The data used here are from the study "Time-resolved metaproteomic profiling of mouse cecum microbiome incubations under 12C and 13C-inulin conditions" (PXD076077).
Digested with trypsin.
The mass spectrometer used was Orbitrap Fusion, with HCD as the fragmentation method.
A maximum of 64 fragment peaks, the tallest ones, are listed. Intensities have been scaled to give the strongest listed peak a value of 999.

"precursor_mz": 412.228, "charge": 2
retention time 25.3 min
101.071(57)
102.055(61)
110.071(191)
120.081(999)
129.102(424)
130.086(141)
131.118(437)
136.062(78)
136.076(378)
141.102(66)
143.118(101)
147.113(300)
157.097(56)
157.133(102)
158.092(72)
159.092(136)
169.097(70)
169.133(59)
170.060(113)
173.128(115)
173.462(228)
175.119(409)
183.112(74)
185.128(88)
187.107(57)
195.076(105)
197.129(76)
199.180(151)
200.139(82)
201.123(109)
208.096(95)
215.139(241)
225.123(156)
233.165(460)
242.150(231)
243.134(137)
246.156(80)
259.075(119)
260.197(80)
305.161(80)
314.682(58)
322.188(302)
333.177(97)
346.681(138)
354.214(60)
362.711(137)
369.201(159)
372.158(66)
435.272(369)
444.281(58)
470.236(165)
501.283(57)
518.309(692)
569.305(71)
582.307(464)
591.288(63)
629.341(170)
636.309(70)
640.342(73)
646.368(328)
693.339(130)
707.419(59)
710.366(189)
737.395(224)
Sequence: LAGM(+15.99)FLR
Assignment confidence: toss-up
Alternative assignments: LGAPYFR (long shot)
More than one peptide fits the precursor and some of the fragments.
Measured neutral mass: 822.441 Da
Identified fragments, assuming the first:
101.071(57) [none]
102.055(61) [none]
110.071(191) [none]
120.081(999) [imm(F)]
129.102(424) [none]
130.086(141) [none]
131.118(437) [none]
136.062(78) [none]
136.076(378) [none]
141.102(66) [none]
143.118(101) [none]
147.113(300) [none]
157.097(56) [none]
157.133(102) [a_2]
158.092(72) [y_1-NH3]
159.092(136) [none]
169.097(70) [none]
169.133(59) [none]
170.060(113) [none]
173.128(115) [none]
173.462(228) [none]
175.119(409) [y_1]
183.112(74) [none]
185.128(88) [b_2]
187.107(57) [none]
195.076(105) [none]
197.129(76) [none]
199.180(151) [none]
200.139(82) [none]
201.123(109) [none]
208.096(95) [none]
215.139(241) [none]
225.123(156) [none]
233.165(460) [none]
242.150(231) [b_3]
243.134(137) [none]
246.156(80) [none]
259.075(119) [none]
260.197(80) [none]
305.161(80) [none]
314.682(58) [none]
322.188(302) [none]
333.177(97) [none]
346.681(138) [none]
354.214(60) [none]
362.711(137) [none]
369.201(159) [none]
372.158(66) [none]
435.272(369) [y_3]
444.281(58) [none]
470.236(165) [none]
501.283(57) [none]
518.309(692) [y_4-CH4SO]
569.305(71) [none]
582.307(464) [y_4]
591.288(63) [none]
629.341(170) [none]
636.309(70) [none]
640.342(73) [none]
646.368(328) [y_6-CH4SO]
693.339(130) [y_6-NH3]
707.419(59) [none]
710.366(189) [y_6]
737.395(224) [none]